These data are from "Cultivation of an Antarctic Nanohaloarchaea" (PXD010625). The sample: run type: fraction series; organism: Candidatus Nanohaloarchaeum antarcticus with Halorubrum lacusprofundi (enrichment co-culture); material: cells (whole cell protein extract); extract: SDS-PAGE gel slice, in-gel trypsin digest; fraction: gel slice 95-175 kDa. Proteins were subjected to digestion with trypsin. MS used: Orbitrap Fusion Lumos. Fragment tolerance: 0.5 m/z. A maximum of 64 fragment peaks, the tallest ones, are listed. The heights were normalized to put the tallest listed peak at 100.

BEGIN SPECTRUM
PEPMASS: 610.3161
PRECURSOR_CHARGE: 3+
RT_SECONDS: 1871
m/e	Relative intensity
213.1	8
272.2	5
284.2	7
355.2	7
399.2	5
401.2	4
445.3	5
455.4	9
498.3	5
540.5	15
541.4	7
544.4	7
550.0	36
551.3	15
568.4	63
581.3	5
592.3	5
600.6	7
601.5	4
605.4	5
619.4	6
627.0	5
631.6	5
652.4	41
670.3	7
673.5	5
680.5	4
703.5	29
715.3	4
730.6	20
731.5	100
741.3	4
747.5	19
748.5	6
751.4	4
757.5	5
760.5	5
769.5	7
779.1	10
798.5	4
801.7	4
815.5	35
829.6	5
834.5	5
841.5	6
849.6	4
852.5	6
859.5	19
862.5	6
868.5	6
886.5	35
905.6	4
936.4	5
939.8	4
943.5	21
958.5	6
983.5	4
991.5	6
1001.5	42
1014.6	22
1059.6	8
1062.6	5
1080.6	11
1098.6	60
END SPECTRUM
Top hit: RQVALYPDAYTNYVR
ID confidence: moderate, 80%
Runners-up: RQVAIYPDAYTNYVR - very low, 20%
Observed mass: 1827.926 Da
Peak identities under the best match: 455.4 is b4 | 550.0 is y9++ | 551.3 is y4 | 568.4 is b5 | 652.4 is y5 | 703.5 is a6 | 731.5 is b6 | 815.5 is y6 | 886.5 is y7 | 943.5 is b8 | 983.5 is y8-H2O | 1001.5 is y8 | 1014.6 is b9 | 1080.6 is y9-H2O | 1098.6 is y9